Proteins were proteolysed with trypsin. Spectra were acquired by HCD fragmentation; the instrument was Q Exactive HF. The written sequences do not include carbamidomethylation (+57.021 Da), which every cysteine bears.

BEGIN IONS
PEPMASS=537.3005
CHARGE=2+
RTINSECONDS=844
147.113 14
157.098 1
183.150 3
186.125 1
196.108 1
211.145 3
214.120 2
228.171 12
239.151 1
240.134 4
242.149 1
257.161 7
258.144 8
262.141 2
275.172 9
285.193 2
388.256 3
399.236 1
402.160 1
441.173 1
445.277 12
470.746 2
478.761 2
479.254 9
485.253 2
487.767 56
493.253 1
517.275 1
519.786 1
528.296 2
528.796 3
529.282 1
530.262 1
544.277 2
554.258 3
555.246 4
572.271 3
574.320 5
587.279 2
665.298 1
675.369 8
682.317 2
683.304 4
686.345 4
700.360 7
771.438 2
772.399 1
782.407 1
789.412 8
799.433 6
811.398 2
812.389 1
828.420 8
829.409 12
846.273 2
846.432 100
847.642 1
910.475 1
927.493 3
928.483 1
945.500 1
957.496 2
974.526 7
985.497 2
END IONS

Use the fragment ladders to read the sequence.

Neutral precursor mass: 1072.586 Da, from m/z 537.3005 at charge 2+.

y series | from C-terminus | start H2O + H+ (19.018):
y1 147.113: +128.095 = K
y2 275.172: +128.059 = Q
y3 388.256: +113.084 = L/I
y4 445.277: +57.021 = G
y5 574.320: +129.043 = E
y6 675.369: +101.049 = T
y7 789.412: +114.043 = N
y8 846.432: +57.020 = G
y9 974.526: +128.094 = K
Step from the last y ion to MH+: 99.07 = V

Stepping through the b ions from the N-terminus, beginning from a proton (1.007):
b2 228.171: +227.164 = a gap that could be K + V
b3 285.193: +57.022 = G
b4 399.236: +114.043 = N
b? 686.345: +287.109 = a gap that could be T + W
b? 799.433: +113.088 = L/I
b? 927.493: +128.060 = Q
Going from the last b ion to the whole peptide (MH+ minus water): 128.09 = K

The peptide VKGNTEGLQK is the match, with a theoretical mass of 1072.588 Da. Telling L from I takes more than these masses.

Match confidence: secure
Peak annotations: {"y8": 846.432, "y9++": 487.767, "y1": 147.113, "y4": 445.277, "y8-NH3": 829.409, "b2": 228.171, "y2": 275.172, "y9-NH3++": 479.254, "y2-NH3": 258.144, "y6": 675.369, "y8-H2O": 828.420, "y7": 789.412, "y9": 974.526, "y2-H2O": 257.161, "b8": 799.433, "y5": 574.320, "b7": 686.345, "b9": 927.493, "b2-NH3": 211.145, "y3": 388.256, "y9-H2O++": 478.761, "a8": 771.438, "y9-NH3": 957.496, "p-H2O++": 528.296, "b3": 285.193, "int. GNTE": 402.160, "b8-NH3": 782.407, "int. LQ": 242.149, "int. KG": 186.125, "b4": 399.236}